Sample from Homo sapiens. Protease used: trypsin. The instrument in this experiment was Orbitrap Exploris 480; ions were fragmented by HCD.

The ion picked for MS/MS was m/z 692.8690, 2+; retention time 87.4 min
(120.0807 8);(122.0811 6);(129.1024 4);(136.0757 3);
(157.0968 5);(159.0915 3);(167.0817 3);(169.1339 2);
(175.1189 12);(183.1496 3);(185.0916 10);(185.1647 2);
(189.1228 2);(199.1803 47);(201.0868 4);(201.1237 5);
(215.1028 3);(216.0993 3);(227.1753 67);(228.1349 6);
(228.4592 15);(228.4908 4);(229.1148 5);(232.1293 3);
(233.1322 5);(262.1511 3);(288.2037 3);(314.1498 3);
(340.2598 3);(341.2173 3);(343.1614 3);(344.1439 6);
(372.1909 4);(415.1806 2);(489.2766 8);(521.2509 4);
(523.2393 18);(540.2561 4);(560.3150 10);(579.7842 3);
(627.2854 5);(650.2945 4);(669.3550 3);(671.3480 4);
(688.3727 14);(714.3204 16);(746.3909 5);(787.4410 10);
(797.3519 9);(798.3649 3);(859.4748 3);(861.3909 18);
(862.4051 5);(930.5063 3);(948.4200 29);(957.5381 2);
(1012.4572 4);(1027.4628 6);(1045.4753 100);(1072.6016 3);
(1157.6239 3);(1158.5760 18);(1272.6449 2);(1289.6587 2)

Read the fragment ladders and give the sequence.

The neutral mass calculated from the precursor m/z 692.8690 and charge 2+ is 1383.723 Da.

Stepping through the y ions from the C-terminus, beginning from water plus a proton (19.018):
y1 175.1189: +156.1011 = R
y2 262.1511: +87.0322 = S
y4 540.2561: +278.1050 = a gap that may be D + Y, or F + M (this step gives no order)
y5 627.2854: +87.0293 = S
y6 714.3204: +87.0350 = S
y7 861.3909: +147.0705 = F
y8 948.4200: +87.0291 = S
y9 1045.4753: +97.0553 = P
y10 1158.5760: +113.1007 = L/I
What is left from the last y ion to MH+: 226.15 = possibly L/I + L/I

Series: b; read from: N-terminus; start: a proton (1.007):
b2 227.1753: +226.1680 = possibly L/I + L/I
b3 340.2598: +113.0845 = L/I

Putting the steps together: [gap 226.1680]LPSFSS[gap 278.1050]SR. This is not a full sequence. Any L could be I.

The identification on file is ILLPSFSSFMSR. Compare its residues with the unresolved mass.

226.1680 Da is IL, whose residues add up to 226.168.
278.1050 Da is FM, whose residues add up to 278.109.
Whole peptide: calculated 1383.722 Da, measured 1383.723.

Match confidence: very high, 99%
What each peak is: {"175.1189": "y1 +R", "262.1511": "y2 +S", "540.2561": "y4 +FM", "627.2854": "y5 +S", "714.3204": "y6 +S", "861.3909": "y7 +F", "948.4200": "y8 +S", "1045.4753": "y9 +P", "523.2393": "y9^2", "1158.5760": "y10 +L", "579.7842": "y10^2", "227.1753": "b2 +IL", "340.2598": "b3 +L", "1027.4628": "y9-H2O", "199.1803": "a2", "157.0968": "int. PS-CO", "167.0817": "int. PS-H2O", "185.0916": "int. PS", "120.0807": "immonium F"}